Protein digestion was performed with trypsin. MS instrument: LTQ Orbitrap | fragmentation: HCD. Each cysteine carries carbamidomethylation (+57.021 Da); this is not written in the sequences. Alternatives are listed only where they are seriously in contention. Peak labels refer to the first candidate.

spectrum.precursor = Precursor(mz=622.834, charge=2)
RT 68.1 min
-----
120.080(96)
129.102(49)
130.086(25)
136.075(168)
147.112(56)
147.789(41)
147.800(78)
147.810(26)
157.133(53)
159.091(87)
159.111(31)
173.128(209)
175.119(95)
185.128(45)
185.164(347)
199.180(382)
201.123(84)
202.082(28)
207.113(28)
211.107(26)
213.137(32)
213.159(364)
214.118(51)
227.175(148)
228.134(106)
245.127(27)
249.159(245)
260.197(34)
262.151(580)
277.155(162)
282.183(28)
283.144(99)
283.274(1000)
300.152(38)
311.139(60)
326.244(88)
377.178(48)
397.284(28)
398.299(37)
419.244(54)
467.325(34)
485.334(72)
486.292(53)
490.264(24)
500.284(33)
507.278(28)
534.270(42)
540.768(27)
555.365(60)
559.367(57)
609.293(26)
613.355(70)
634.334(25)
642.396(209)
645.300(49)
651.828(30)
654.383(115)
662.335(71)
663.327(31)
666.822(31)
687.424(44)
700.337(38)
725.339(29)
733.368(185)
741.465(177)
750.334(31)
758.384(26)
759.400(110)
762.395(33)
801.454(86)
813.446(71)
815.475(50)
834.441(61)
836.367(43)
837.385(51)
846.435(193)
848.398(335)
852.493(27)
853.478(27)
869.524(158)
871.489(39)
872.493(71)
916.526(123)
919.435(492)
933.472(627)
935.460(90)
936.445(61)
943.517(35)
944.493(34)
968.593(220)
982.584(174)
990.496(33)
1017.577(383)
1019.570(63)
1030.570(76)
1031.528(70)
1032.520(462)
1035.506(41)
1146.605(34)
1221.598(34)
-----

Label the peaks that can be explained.
y1 (175.12), a2 (185.16), b2 (213.16), b3 (326.24), b4 (397.28), y3 (419.24), y4 (534.27), y5-NH3 (645.30), y5 (662.34), y6 (733.37), y7 (848.40), y8 (919.44), y9 (1032.52)

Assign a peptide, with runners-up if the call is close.
* VLLADAQDLMR (0.99)
Probable co-eluting peptide: YIVQVSPLGIR, 2+, precursor 622.87. Ions: b2 (277.16), y5 (555.37), y6 (642.40), y7 (741.47), y8 (869.52), y9 (968.59)